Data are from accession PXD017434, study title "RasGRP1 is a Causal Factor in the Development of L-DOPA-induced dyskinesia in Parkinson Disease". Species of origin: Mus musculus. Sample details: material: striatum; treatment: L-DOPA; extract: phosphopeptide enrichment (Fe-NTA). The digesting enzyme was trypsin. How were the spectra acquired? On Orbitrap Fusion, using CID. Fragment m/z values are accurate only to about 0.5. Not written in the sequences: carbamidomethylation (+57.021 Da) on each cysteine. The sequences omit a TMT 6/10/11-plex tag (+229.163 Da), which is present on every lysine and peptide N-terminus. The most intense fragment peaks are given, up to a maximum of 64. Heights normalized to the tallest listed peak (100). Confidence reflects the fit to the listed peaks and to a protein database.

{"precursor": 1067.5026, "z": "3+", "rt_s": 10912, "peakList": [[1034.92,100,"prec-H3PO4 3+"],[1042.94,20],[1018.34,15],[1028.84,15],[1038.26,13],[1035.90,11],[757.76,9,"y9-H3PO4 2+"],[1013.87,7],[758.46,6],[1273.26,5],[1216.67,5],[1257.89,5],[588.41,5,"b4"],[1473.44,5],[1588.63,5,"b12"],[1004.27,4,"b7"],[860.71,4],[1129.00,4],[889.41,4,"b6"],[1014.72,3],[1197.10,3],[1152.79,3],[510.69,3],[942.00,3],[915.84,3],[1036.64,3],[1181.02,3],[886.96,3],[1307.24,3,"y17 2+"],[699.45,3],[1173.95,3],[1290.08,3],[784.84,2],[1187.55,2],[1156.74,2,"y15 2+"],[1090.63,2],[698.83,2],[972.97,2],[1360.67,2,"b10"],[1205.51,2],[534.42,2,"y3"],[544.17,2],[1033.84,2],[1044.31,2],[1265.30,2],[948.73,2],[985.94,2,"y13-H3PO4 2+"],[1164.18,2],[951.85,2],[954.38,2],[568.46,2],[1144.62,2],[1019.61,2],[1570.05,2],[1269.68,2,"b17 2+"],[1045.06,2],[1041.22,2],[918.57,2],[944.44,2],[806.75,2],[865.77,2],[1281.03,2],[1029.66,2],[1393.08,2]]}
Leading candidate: ADGDWDDQEVLDYFS[Phospho]DKESAK (confidence 90%); ADGDWDDQEVLDY[Phospho]FSDKESAK (confidence 5%)
Mods: phosphorylation on S15
Calculated mass: 3199.4843 Da
Backbone bonds with an ion: 7 of 20
Protein's organism: Mus musculus